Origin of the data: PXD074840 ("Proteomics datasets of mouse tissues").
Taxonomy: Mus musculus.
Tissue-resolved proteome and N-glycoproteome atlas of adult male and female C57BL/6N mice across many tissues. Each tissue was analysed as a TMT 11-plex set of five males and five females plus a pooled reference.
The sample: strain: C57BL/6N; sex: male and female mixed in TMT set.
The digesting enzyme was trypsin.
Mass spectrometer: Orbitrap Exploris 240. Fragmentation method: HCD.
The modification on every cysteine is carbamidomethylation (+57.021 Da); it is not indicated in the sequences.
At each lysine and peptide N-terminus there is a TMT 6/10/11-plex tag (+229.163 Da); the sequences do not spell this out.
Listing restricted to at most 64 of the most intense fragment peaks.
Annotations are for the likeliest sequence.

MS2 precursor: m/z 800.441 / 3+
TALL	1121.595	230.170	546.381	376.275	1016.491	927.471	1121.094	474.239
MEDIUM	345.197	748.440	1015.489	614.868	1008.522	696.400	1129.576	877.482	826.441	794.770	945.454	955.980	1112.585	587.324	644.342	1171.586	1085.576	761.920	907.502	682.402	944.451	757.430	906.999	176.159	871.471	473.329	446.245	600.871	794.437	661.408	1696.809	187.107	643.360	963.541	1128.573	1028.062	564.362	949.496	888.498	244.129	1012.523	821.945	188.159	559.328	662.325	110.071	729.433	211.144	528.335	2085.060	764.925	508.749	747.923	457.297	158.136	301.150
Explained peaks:
mz,ion
376.275,y1 +K
546.381,y3 +GI
661.408,y4 +D
748.440,y5 +S
877.482,y6 +E
1008.522,y7 +M
1171.586,y8 +Y
764.925,y9^2+ +K
821.945,y10^2+ +N
906.999,y12^2+ +GL
963.541,y13^2+ +L
1028.062,y14^2+ +E
345.197,b1 +D
474.239,b2 +E
587.324,b3 +L
644.342,b4 +G
757.430,b5 +L
871.471,b6 +N
614.868,b7^2+ +K
696.400,b8^2+ +Y
761.920,b9^2+ +M
826.441,b10^2+ +E
927.471,b12^2+ +SD
955.980,b13^2+ +G
1012.523,b14^2+ +I
446.245,a2
559.328,a3
729.433,a5
794.437,p-H2O^3+
794.770,p-NH3^3+
230.170,tag ion
907.502,y12^2+ isotope
Match: DELGLNKYMESDGIK
Posterior probability: 0.99
Other possibilities: -
Mods: only the fixed ones
Formula: C97[13C]12H178N21[15N]3O33S
Explained intensity: 59%
Backbone bonds with an ion: 14 of 14
Protein's organism: Mus musculus
Measured neutral mass: 2398.301 Da